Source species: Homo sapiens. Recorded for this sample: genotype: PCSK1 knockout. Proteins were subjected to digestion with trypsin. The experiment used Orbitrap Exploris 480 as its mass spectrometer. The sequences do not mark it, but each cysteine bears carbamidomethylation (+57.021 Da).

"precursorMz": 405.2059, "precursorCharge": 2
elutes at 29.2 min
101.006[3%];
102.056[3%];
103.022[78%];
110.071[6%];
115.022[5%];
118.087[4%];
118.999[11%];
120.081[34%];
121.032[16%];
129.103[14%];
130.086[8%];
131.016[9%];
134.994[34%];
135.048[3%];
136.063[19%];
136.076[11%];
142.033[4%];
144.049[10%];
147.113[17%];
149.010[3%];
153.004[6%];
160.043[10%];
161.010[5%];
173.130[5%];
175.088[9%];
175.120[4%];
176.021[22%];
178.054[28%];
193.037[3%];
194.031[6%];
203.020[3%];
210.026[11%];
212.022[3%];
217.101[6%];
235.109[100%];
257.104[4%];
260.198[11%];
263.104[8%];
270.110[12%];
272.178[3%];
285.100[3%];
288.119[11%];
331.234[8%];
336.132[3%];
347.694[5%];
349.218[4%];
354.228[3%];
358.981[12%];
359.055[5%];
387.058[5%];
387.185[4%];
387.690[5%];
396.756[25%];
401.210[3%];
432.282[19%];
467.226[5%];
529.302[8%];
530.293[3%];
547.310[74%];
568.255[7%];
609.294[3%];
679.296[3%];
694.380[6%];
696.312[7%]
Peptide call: DFDTALK
Conf.: firm, 99%
Other candidates: none
Mods: none
Formula: C36H56N8O13
Error: +0.7 ppm
Matched intensity: 43%
Residues whose order the peaks leave open: none
Explained peaks:
235.11,a2
547.31,y5
120.08,F immonium
432.28,y4
147.11,y1
129.10,y1-H2O
270.11,internal-DTA-H2O
288.12,internal-DTA
260.20,y2
263.10,b2
331.23,y3
529.30,y5-H2O
130.09,y1-NH3
694.38,y6
347.69,y6 2+